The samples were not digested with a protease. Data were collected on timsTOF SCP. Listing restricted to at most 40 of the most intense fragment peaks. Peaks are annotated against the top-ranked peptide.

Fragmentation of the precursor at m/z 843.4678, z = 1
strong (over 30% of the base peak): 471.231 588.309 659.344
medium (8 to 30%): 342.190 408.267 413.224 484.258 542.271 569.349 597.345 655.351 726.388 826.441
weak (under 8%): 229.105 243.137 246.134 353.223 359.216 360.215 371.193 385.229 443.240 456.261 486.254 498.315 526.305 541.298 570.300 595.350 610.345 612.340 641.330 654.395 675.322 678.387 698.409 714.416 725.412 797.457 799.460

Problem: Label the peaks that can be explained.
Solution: 360.215 y3 | 588.309 y5 | 659.344 y6 | 353.223 b4 | 484.258 b5 | 597.345 b6 | 726.388 b7 | 570.300 y5-H2O | 641.330 y6-H2O | 456.261 a5 | 569.349 a6 | 826.441 parent-NH3 | 229.105 int PM | 243.137 int LE | 342.190 int PML | 413.224 int LAPM | 471.231 int PMLE

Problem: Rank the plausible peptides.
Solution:
  ALAPMLEV - confident, 99%